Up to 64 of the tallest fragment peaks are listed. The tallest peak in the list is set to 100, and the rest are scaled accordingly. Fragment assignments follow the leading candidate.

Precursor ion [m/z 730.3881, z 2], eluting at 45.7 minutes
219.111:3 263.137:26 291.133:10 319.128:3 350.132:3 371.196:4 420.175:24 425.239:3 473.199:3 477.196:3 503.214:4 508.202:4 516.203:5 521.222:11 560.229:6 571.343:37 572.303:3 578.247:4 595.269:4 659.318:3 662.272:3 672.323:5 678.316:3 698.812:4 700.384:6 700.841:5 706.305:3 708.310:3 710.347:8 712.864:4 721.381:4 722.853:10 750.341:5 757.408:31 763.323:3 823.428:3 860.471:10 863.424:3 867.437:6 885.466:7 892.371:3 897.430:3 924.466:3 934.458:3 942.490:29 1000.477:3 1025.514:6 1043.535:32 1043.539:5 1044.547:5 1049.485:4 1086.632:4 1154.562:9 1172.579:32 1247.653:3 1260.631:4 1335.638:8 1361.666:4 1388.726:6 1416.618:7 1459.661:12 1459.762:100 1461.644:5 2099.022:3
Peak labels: y8 860.471 | y12 1260.631 | y13 1388.726 | b10 1000.477 | y5-17 572.303 | prec-18^2 721.381 | prec 1459.762
Possible identities: {"AKGEDVSALEAELK": 0.90}
Formula: C62H106N16O24
Theoretical neutral mass: 1458.7566 Da
Precursor error: +3.5 ppm
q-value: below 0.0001
Measured neutral mass: 1458.762 Da

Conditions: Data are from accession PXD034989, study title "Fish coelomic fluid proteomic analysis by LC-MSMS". Proteolytic enzyme: trypsin. Data were collected on timsTOF Pro.